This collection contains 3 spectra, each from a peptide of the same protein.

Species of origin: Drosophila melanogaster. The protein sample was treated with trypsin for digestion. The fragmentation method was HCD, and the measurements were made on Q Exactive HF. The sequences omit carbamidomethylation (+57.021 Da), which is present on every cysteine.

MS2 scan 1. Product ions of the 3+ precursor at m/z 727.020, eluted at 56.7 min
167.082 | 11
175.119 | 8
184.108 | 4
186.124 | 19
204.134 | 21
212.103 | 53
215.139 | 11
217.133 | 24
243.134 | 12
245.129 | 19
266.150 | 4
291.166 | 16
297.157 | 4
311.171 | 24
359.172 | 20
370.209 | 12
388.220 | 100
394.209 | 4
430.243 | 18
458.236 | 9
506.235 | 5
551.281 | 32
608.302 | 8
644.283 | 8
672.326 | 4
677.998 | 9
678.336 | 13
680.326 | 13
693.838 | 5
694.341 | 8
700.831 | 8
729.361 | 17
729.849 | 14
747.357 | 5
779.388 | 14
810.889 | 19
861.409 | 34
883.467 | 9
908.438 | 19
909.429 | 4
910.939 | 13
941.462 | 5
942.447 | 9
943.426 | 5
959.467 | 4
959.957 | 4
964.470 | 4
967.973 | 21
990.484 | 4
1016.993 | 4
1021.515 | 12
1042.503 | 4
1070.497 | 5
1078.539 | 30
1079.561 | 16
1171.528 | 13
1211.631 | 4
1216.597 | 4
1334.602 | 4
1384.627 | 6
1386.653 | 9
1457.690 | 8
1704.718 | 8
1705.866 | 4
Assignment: FPNVTYAGNHGLEVEYPSGK
Estimated confidence: 99%
Alternatives: none close
Assignments:
- 204.13: y2
- 291.17: y3
- 388.22: y4
- 551.28: y5
- 680.33: y6
- 779.39: y7
- 908.44: y8
- 1021.52: y9
- 1078.54: y10
- 608.30: y11²⁺
- 1386.65: y13
- 693.84: y13²⁺
- 1457.69: y14
- 729.36: y14²⁺
- 810.89: y15²⁺
- 861.41: y16²⁺
- 910.94: y17²⁺
- 967.97: y18²⁺
- 678.00: y19³⁺
- 245.13: b2
- 359.17: b3
- 458.24: b4
- 964.47: b9
- 700.83: b13²⁺
- 1016.99: b19²⁺
- 186.12: y2-H2O
- 370.21: y4-H2O
- 959.47: y18-NH3²⁺
- 217.13: a2
- 430.24: a4
- 184.11: internal PN-CO
- 212.10: internal PN
- 215.14: internal LE-CO
- 243.13: internal LE
- 311.17: internal PNV
- 678.34: y19³⁺ isotope
- 694.34: y13²⁺ isotope

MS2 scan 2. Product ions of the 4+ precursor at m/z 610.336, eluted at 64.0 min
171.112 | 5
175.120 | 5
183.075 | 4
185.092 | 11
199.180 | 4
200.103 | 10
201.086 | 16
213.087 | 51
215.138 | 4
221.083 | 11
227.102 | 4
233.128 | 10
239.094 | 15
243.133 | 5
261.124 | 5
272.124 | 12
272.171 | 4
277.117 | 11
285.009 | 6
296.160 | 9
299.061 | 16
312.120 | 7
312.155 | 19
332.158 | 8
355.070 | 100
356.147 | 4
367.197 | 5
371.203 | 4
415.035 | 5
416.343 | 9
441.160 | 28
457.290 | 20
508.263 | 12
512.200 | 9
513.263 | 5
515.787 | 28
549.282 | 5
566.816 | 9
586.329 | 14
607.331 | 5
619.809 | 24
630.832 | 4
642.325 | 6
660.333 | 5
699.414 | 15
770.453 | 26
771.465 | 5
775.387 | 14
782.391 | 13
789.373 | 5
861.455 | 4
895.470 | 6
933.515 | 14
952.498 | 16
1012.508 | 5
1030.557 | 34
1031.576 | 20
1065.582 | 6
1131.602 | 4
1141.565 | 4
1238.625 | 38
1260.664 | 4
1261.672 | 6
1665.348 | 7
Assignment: GLIQAHGFQLIETPYALEGKPR
Estimated confidence: 99%
Alternatives: none close
Assignments:
- 175.12: y1
- 272.17: y2
- 457.29: y4
- 586.33: y5
- 699.41: y6
- 770.45: y7
- 933.52: y8
- 1030.56: y9
- 515.79: y9²⁺
- 1131.60: y10
- 1260.66: y11
- 630.83: y11²⁺
- 171.11: b2
- 952.50: b9
- 1065.58: b10
- 861.46: b16-H2O²⁺
- 332.16: internal PYA
- 1261.67: y11 isotope
Likely interfering peptide: EAIAQFEVPDVPEEYIVHSHK (4+), giving b2 201.09, y3 371.20, y4 508.26, b5 513.26, y5 607.33, b6 660.33, b7 789.37, y9 1141.57

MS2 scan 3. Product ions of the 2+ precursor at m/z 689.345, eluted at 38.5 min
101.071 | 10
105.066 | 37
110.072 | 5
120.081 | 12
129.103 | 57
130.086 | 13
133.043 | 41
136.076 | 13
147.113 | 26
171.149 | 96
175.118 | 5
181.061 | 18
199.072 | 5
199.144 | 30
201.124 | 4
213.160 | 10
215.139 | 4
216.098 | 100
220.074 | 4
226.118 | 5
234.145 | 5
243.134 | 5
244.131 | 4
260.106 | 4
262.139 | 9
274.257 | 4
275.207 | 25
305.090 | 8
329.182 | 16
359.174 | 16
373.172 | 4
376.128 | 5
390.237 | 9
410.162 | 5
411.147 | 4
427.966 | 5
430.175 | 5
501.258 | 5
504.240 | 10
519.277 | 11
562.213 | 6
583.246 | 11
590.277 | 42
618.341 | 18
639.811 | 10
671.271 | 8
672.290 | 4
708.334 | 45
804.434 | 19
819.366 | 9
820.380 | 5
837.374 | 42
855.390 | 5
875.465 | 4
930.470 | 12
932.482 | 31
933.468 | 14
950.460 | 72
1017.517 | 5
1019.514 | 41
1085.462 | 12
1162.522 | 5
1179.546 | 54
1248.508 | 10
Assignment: VVCSGAWVEDKK
Estimated confidence: 99%
Alternatives: none close
Assignments:
- 147.11: y1
- 275.21: y2
- 390.24: y3
- 519.28: y4
- 618.34: y5
- 875.47: y7
- 932.48: y8
- 1019.51: y9
- 1179.55: y10
- 590.28: y10²⁺
- 639.81: y11²⁺
- 199.14: b2
- 359.17: b3
- 129.10: y1-H2O
- 130.09: y1-NH3
- 1162.52: y10-NH3
- 1085.46: b10-H2O
- 171.15: a2
- 216.10: internal SGA
- 244.13: internal DK
- 260.11: internal VC
- 305.09: internal CSG
- 373.17: internal EDK
- 376.13: internal CSGA
- 133.04: immonium C(cam)

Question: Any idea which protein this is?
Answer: Trehalose 6-phosphate phosphatase (Tppl, Q9VM18).

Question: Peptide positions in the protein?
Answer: FPNVTYAGNHGLEVEYPSGK (87-106), VVCSGAWVEDKK (131-142), GLIQAHGFQLIETPYALEGKPR (166-187).

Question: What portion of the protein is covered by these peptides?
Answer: 54 of its 276 residues (20%).